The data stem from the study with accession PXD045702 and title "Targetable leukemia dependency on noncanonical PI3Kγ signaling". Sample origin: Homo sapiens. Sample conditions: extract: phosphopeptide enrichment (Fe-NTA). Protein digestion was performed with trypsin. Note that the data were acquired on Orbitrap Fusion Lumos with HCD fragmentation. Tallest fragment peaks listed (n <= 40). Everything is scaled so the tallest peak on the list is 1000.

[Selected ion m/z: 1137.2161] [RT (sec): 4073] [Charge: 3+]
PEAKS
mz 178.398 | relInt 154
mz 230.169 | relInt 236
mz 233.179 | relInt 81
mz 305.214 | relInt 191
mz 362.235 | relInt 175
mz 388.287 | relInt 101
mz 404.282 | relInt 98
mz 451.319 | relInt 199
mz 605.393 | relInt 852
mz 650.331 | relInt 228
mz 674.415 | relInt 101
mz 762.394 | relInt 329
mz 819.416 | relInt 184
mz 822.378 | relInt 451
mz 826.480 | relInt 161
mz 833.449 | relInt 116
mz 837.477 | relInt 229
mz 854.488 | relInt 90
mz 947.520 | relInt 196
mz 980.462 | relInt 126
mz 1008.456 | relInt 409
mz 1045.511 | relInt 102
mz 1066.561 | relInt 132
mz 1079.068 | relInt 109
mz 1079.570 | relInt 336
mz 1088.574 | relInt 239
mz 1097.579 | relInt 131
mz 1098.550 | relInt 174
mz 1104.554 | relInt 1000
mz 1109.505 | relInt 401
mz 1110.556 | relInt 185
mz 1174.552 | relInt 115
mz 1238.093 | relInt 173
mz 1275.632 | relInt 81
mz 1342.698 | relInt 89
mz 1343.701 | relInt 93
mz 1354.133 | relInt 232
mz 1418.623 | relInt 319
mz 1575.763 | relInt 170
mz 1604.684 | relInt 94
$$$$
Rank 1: [+304.2071]-GPSSEGPEEEDGEGFSFK[+304.2071]YS[+79.9663]PGK[+304.2071]
P(correct): 99%
Mods: a TMTpro tag on the N-terminus, a TMTpro tag on K18, phosphorylation on S20 and a TMTpro tag on K23 | Error: +1.3 ppm | Share of listed intensity explained: 53% | Taxon: Homo sapiens | Residues whose order the peaks leave open: P2-E5, P7-E8, E10-D11, G12-E13, G14-K18, Y19-S20, P21-G22
Fragment assignments: [(451.32, "y1"), (605.39, "y3"), (362.24, "b1"), (762.39, "b5"), (819.42, "b6"), (1045.51, "b8"), (1174.55, "b9"), (1418.62, "b11"), (1604.68, "b13"), (1238.09, "b18++"), (674.42, "y4-H3PO4"), (837.48, "y5-H3PO4"), (854.49, "y10-H3PO4++"), (947.52, "y12-H3PO4++"), (1275.63, "y18-H3PO4++"), (1354.13, "b20-H3PO4++"), (1104.55, "precursor-H3PO4+++"), (305.21, "intact tag")]